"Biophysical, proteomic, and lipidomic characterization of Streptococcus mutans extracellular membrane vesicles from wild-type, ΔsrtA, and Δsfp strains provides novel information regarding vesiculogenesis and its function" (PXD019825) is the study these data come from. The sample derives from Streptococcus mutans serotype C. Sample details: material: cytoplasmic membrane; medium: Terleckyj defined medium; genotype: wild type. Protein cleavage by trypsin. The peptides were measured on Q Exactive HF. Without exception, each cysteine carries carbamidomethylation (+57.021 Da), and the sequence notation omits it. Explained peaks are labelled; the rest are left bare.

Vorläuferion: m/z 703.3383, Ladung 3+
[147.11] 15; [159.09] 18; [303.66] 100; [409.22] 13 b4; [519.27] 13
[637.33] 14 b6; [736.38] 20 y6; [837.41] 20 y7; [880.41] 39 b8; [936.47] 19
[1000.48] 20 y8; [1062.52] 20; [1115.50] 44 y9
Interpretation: LSHALDENIDYTGRFTQQ - 0.90
Modified residues: none
Chemical formula: C91H138N26O32
Theoretical neutral mass: 2106.9970 Da
Mass error: -1.9 ppm
Matched intensity: 48%
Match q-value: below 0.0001
Measured neutral mass: 2106.993 Da